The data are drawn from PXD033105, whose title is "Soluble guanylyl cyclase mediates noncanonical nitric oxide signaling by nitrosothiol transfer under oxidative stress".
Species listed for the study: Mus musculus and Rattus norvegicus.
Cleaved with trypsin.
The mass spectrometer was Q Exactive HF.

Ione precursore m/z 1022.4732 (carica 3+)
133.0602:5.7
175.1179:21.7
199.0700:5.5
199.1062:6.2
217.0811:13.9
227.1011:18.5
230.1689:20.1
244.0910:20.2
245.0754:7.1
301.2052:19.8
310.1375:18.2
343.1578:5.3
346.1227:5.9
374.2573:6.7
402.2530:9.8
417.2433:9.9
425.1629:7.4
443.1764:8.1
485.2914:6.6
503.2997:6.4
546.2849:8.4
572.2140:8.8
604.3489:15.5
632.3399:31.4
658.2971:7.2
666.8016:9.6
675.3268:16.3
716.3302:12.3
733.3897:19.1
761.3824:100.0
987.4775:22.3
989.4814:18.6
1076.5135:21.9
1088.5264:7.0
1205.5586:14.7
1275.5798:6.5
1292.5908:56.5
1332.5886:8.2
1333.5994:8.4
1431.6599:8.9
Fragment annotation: y1 +R = 175.1179; y3 +LE = 417.2433; y4 +E = 546.2849; y5 +E = 675.3268; y8 +NSI = 989.4814; y9 +S = 1076.5135; y10 +E = 1205.5586; y11 +S = 1292.5908; b1 +[+229.1629]-A = 301.2052; b2 +T = 402.2530; b3 +T = 503.2997; b4 +E = 632.3399; b5 +E = 761.3824; b7 +PE = 987.4775; b8 +T = 1088.5264; b10 +DE = 1332.5886; b11 +V = 1431.6599; y5-NH3 = 658.2971; b3-H2O = 485.2914; a2 = 374.2573; a4 = 604.3489; a5 = 733.3897; internal-TD-H2O = 199.0700; internal-EP-CO = 199.1062; internal-TD = 217.0811; internal-EP = 227.1011; internal-DQ = 244.0910; internal-DE = 245.0754; internal-VDQ = 343.1578; internal-ETD = 346.1227; internal-PETD = 443.1764; internal-PETDE = 572.2140; whole tag = 230.1689; b10 isotope = 1333.5994
ID: [+229.1629]-ATTEEPETDEVDQVSESNSIEELER
Confidence: confident
Elemental formula: C122[13C]4H202N31[15N]O56; Precursor mass error: -2.3 ppm; Bond coverage: 17 of 24; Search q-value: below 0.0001; Protein's organism: Rattus norvegicus; Precursor neutral mass: 3064.398 Da; Order not shown by the fragments: P6-E7, D9-E10, D12-V14, N18-I20, L23-E24